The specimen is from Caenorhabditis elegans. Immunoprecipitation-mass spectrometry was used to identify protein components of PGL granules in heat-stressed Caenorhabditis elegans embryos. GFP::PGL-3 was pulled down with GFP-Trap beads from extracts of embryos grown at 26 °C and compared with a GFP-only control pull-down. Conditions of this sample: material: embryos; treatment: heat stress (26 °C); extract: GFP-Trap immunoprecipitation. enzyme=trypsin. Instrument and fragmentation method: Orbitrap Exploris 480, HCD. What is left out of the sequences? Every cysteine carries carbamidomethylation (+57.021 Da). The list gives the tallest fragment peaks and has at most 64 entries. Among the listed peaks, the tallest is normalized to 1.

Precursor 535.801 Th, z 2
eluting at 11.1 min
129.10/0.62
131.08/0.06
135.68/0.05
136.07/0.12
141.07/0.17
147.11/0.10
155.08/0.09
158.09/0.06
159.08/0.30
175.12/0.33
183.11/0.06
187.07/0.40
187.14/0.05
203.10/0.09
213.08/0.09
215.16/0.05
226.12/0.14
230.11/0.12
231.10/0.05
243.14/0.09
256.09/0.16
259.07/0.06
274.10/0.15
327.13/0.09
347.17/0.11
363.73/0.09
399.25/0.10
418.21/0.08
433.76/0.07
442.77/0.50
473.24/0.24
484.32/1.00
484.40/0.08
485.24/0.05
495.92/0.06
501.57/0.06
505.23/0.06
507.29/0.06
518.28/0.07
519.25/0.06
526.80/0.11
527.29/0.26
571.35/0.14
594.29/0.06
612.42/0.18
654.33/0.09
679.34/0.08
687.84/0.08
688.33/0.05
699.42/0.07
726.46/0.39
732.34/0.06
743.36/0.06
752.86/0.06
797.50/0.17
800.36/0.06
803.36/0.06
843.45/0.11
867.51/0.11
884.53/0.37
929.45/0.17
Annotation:
y1+ +R	175.12
y4+ +PVL	484.32
y5+ +K	612.42
y6+ +N	726.46
y6++	363.73
y7+ +A	797.50
y7++	399.25
y8+ +S	884.53
y8++	442.77
y9++ +E	507.29
b2+ +GE	187.07
b3+ +S	274.10
y1-NH3+	158.09
y8-NH3+	867.51
y8-H2O++	433.76
b3-H2O+	256.09
b4-H2O+	327.13
a2+	159.08
p-H2O++	526.80
int(NK)	243.14
Assignment: GESANKPVLR (0.99)
Modifications: none | Elemental formula: C45H79N15O15 | Bonds covered: 7 of 9